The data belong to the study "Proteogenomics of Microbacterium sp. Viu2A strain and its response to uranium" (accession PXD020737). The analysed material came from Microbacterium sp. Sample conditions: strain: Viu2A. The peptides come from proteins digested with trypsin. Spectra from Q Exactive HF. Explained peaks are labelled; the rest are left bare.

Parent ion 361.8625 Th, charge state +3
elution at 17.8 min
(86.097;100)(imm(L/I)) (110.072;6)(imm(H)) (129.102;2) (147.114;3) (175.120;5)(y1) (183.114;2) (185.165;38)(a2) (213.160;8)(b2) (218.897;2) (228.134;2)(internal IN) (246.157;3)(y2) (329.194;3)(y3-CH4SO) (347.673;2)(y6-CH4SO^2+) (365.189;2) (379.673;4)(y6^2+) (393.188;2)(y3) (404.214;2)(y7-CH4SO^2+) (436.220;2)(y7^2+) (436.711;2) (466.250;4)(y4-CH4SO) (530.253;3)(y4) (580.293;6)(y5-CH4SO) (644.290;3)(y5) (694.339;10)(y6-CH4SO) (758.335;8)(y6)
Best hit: IVINNHM[+15.9949]AR
Estimated probability: 90%
Other contenders: IVINNHMSR, probability 10%
Mods: oxidation on M7 | Formula: C45H78N16O13S | Calculated mass: 1082.5655 Da